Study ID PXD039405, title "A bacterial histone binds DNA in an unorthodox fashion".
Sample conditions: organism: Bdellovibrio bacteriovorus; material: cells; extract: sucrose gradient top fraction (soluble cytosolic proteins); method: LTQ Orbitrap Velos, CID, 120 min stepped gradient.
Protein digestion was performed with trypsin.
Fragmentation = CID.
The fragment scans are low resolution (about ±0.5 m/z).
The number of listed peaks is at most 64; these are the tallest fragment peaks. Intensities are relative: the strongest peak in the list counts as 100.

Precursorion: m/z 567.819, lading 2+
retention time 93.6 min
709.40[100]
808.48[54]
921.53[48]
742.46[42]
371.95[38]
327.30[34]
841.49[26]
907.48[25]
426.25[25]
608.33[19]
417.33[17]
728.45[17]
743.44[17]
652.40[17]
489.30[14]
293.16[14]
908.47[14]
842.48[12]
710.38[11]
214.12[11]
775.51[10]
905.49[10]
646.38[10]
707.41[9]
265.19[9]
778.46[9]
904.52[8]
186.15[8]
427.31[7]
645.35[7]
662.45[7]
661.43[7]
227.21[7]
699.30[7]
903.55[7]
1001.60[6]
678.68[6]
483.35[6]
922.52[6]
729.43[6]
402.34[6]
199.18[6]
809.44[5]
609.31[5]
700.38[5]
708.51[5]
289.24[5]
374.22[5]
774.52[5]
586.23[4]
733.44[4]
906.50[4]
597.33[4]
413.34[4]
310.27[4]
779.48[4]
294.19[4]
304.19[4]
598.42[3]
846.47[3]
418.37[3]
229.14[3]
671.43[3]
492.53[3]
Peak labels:
* 289.24 = y(3) +GGR
* 402.34 = y(4) +L
* 489.30 = y(5) +S
* 652.40 = y(6) +Y
* 709.40 = y(7) +G
* 808.48 = y(8) +V
* 921.53 = y(9) +L
* 214.12 = b(2) +NV
* 327.30 = b(3) +L
* 426.25 = b(4) +V
* 483.35 = b(5) +G
* 646.38 = b(6) +Y
* 733.44 = b(7) +S
* 846.47 = b(8) +L
* 904.52 = y(9)-NH3
* 310.27 = b(3)-NH3
* 186.15 = a(2)
* 427.31 = b(4) iso1
* 710.38 = y(7) iso1
* 809.44 = y(8) iso1
* 922.52 = y(9) iso1
Peptide candidates:
- NVLVGYSLGGR (high)
Mods: none
Bonds covered: 7 of 10
Organism: Bdellovibrio bacteriovorus
Observed mass: 1133.623 Da
Order taken from the database: N1-V2, G9-R11